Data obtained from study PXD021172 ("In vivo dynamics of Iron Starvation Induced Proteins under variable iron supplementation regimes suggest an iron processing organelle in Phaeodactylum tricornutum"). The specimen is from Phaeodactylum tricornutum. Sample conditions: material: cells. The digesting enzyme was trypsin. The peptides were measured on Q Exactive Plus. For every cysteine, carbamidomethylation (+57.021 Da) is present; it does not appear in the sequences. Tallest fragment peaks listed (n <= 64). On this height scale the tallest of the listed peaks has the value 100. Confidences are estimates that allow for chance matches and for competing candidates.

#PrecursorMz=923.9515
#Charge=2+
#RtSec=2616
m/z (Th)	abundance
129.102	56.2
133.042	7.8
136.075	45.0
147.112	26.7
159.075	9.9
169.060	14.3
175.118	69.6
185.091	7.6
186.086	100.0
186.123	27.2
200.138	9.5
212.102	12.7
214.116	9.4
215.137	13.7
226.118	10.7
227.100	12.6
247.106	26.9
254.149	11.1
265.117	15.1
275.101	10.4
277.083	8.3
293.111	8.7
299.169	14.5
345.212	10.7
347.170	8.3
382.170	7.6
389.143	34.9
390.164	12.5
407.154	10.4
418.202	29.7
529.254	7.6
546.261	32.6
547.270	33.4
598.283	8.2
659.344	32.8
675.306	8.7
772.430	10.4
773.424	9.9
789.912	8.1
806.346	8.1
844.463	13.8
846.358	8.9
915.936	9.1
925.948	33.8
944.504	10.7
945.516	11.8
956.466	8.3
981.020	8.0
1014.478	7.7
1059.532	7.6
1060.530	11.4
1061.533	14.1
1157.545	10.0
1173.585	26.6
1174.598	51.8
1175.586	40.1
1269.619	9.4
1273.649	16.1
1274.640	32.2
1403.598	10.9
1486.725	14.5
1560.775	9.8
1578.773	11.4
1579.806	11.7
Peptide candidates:
- GQIEM[Oxidation]VNDTALIQAGDR (prob. 99%)
Modifications: oxidation on M5
Error: -0.3 ppm
Intensity explained: 30%
Cleavages seen: 11 of 16
Observed mass: 1845.888 Da
Stretches of unproven order: G1-Q2, E4-V6, T9-A10, G15-D16
Assigned peaks: b2 = 186.086, y1 = 175.118, y6 = 659.344, y5 = 546.261, y4 = 418.202, y11 = 1173.585, b3 = 299.169, b2-NH3 = 169.060, y9 = 944.504, y7 = 772.430, y3 = 347.170, y10 = 1059.532